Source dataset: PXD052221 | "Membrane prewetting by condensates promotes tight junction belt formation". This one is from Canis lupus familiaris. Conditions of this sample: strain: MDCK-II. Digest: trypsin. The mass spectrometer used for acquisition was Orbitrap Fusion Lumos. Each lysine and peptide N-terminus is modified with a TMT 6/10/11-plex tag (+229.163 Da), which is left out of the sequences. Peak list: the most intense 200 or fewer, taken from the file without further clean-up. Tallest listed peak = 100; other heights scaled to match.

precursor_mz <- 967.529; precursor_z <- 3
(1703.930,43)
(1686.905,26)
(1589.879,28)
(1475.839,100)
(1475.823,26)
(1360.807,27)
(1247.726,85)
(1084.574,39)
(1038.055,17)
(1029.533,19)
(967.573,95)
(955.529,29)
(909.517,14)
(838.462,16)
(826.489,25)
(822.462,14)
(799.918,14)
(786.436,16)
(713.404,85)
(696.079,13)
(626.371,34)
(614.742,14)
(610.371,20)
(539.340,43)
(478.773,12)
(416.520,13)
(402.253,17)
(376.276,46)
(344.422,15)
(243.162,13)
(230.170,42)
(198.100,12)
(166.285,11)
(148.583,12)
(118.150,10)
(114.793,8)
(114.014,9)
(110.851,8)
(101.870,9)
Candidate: SKELTTEIDNNIEQ[Deamidated]ISSYK - near certain, 99%
Mods: deamidation on Q14
Elemental formula: C118[13C]12H213N26[15N]3O44
Calculated monoisotopic mass: 2899.5635 Da
Explained intensity: 67%
Species: Homo sapiens
Measured neutral mass: 2899.565 Da
Residues the ladder does not order: S1-E3, L4-E7
Peak identities: 230.170 whole tag, 376.276 y1, 402.253 b3 2+, 539.340 y2, 626.371 y3, 713.404 y4, 786.436 b10-H2O 2+, 826.489 y5, 955.529 y6, 1029.533 b14-NH3 2+, 1038.055 b14 2+, 1084.574 y7, 1247.726 b7, 1360.807 b8, 1475.839 b9, 1589.879 b10, 1686.905 b11-NH3, 1703.930 b11